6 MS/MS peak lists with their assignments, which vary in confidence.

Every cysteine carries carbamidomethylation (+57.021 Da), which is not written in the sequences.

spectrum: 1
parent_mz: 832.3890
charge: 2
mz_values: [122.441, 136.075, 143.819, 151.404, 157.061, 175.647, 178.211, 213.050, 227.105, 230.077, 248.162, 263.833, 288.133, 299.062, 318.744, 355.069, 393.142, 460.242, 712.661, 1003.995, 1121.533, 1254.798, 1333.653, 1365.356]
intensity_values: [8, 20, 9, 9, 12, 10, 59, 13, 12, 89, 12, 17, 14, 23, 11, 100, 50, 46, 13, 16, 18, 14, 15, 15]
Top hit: NDTM[Oxidation]ERVASASNPQK, 0.60
Assigned peaks: b2 = 230.077; y12 = 1333.653; b2-NH3 = 213.050

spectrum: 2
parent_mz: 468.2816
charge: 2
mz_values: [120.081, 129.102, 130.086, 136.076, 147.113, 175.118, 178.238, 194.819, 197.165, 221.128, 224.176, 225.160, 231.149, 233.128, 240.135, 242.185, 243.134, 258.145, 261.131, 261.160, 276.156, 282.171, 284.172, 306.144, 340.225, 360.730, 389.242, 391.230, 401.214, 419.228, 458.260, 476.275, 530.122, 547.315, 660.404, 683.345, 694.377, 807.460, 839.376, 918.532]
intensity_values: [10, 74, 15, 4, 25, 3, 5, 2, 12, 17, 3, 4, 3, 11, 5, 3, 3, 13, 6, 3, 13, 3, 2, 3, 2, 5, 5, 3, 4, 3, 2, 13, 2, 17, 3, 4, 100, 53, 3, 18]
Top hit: KLFASLEK, 0.95
Theoretical neutral mass: 934.5488 Da
Matched intensity: 76%
Backbone bonds with an ion: 6 of 7
Assigned peaks: y6 = 694.377; y1-H2O = 129.102; y7 = 807.460; y1 = 147.113; b5 = 547.315; y1-NH3 = 130.086; y4 = 476.275; y2 = 276.156; y2-H2O = 258.145; immonium F = 120.081; y3 = 389.242; b2-NH3 = 225.160; b2-H2O = 224.176; b6 = 660.404; b2 = 242.185; internal FAS = 306.144; internal LF = 261.160; internal LE = 243.134; internal LFAS = 419.228; y4-H2O = 458.260

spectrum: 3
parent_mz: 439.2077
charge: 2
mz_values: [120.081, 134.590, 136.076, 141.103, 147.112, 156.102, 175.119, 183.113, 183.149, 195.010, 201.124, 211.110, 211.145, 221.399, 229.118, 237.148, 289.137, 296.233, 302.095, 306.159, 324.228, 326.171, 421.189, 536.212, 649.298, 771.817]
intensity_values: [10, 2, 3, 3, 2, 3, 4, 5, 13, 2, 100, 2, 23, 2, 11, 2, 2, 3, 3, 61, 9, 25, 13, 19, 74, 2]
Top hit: DILDDMR, 0.90
Theoretical neutral mass: 876.4011 Da
Matched intensity: 72%
Backbone bonds with an ion: 5 of 6
Assigned peaks: a2 = 201.124; y5 = 649.298; y2 = 306.159; y4 = 536.212; y3 = 421.189; b2 = 229.118; y1 = 175.119; b2-H2O = 211.110

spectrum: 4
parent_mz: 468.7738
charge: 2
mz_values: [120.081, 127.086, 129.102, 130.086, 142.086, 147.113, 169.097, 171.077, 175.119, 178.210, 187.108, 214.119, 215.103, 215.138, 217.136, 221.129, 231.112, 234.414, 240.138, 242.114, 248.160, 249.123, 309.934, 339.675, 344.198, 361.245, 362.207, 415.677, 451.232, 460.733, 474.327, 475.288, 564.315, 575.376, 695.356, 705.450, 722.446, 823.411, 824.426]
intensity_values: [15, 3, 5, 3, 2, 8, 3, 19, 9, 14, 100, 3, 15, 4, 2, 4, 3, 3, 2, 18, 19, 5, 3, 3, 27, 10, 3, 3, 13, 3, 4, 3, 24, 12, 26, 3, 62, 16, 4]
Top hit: DVFTLITK, 0.98
Theoretical neutral mass: 935.5328 Da
Matched intensity: 63%
Backbone bonds with an ion: 6 of 7
Assigned peaks: a2 = 187.108; y6 = 722.446; internal FTL-H2O = 344.198; y2 = 248.160; immonium F = 120.081; b2 = 215.103; y5 = 575.376; y3 = 361.245; y1 = 147.113; y1-H2O = 129.102; internal FT = 249.123; internal TL = 215.138; y4 = 474.327; internal FT-CO = 221.129; internal FT-H2O = 231.112; internal FTL = 362.207; internal FTLI = 475.288; y1-NH3 = 130.086

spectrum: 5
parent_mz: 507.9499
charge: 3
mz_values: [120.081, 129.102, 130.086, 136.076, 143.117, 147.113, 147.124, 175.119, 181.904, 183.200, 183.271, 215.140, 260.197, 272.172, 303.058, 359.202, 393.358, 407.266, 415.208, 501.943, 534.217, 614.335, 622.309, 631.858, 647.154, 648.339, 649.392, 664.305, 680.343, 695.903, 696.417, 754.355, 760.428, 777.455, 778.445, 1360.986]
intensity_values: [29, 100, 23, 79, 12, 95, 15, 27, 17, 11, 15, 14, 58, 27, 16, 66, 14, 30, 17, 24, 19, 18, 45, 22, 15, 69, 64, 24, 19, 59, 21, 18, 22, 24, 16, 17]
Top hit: MKKEEVQEIFLK, 0.99
Theoretical neutral mass: 1520.8273 Da
Matched intensity: 47%
Backbone bonds with an ion: 7 of 11
Assigned peaks: y1-H2O = 129.102; y1 = 147.113; y5 = 649.392; y11 2+ = 695.903; y2 = 260.197; y3 = 407.266; immonium F = 120.081; y6 = 777.455; prec-H2O 3+ = 501.943; y1-NH3 = 130.086; y10 2+ = 631.858; y6-NH3 = 760.428

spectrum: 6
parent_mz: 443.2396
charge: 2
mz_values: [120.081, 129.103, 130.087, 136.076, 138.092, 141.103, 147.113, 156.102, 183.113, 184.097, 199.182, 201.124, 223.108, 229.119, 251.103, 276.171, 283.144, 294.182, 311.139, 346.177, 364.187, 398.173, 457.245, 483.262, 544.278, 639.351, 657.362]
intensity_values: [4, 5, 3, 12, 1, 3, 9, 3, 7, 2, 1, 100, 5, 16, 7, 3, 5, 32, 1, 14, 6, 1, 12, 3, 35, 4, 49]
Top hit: DLLSYFK, 0.90
Theoretical neutral mass: 884.4644 Da
Matched intensity: 94%
Backbone bonds with an ion: 5 of 6
Assigned peaks: a2 = 201.124; y5 = 657.362; y4 = 544.278; y2 = 294.182; b2 = 229.119; internal LSY-H2O = 346.177; y3 = 457.245; immonium Y = 136.076; y1 = 147.113; internal SY = 251.103; internal LSY = 364.187; y1-H2O = 129.103; internal SY-CO = 223.108; internal YF-CO = 283.144; y5-H2O = 639.351; immonium F = 120.081; y1-NH3 = 130.087; y2-H2O = 276.171; internal SYF = 398.173; internal YF = 311.139

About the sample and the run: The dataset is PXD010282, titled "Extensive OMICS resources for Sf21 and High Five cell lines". Species in the dataset: Spodoptera frugiperda and Trichoplusia ni. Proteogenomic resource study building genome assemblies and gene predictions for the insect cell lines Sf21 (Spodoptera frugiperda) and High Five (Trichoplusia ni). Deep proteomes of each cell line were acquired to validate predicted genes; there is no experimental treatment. Peptides were produced with trypsin as the protease. Where isotope peaks gave a fragment's charge, it was converted to its singly charged m/z.